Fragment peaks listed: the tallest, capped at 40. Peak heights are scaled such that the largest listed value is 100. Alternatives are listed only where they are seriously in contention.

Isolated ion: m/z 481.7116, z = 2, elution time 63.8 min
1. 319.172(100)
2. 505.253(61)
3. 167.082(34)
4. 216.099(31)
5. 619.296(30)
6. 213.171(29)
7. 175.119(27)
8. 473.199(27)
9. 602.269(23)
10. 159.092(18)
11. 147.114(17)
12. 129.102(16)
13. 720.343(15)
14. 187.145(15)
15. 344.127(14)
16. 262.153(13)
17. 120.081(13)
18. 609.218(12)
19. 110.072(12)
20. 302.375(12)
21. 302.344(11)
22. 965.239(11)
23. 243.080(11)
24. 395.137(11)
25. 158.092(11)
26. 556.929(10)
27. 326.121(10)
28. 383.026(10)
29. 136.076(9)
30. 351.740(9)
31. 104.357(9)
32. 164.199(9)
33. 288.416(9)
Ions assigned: 319.172 -> y3 | 505.253 -> y4 | 216.099 -> int TN | 619.296 -> y5 | 175.119 -> y1 | 473.199 -> parent-17^2 | 602.269 -> y5-17 | 159.092 -> immonium W | 720.343 -> y6 | 344.127 -> b3 | 262.153 -> y2 | 243.080 -> b2 | 158.092 -> y1-17 | 326.121 -> b3-18
Sequences that fit:
- [-17.0265]-QMTNWGSR | 0.99
Chemical formula: C40H59N13O13S
Monoisotopic mass: 961.4076 Da
Cleavages seen: 6 of 7
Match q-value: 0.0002
Protein's organism: Saccharomyces cerevisiae

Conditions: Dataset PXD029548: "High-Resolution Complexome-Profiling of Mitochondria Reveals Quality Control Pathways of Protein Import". The sample analysed here came from Saccharomyces cerevisiae. Recorded for this sample: material: isolated mitochondria; extract: digitonin-solubilised protein complexes, blue native gel slice; fraction: gel slice 113. Proteolytic enzyme: trypsin. Run on Orbitrap Exploris 480.